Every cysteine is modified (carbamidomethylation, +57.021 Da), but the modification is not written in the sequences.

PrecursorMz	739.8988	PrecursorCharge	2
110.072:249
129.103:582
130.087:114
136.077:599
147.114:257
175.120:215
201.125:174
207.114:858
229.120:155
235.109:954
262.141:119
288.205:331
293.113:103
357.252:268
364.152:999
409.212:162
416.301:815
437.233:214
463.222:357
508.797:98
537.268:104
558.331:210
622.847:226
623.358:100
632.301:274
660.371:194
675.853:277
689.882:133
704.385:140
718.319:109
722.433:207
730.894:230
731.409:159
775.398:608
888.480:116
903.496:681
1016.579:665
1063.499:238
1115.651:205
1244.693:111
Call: AYEVLKDEDLRK
Conf.: very high
Molecular formula: C65H107N17O22
Precursor mass error: +3.6 ppm
Matched intensity: 76%
Backbone bonds with an ion: 9 of 11
Protein's organism: Homo sapiens
Fragment assignments:
147.114	y1
416.301	y3
660.371	y5
775.398	y6
903.496	y7
1016.579	y8
508.797	y8(2+)
1115.651	y9
558.331	y9(2+)
1244.693	y10
622.847	y10(2+)
704.385	y11(2+)
235.109	b2
364.152	b3
463.222	b4
1063.499	b9
129.103	y1-H2O
130.087	y1-NH3
207.114	a2
730.894	parent-H2O(2+)
201.125	internal EV-CO
229.120	internal EV
293.113	internal YE
136.077	imm Y

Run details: The biological material was derived from Homo sapiens. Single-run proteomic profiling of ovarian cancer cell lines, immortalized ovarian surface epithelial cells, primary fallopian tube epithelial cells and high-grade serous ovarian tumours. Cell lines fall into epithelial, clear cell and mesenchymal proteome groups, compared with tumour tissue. Recorded for this sample: material: cell line; strain: IOSE397. Digestion enzyme: trypsin. Fragmentation = HCD.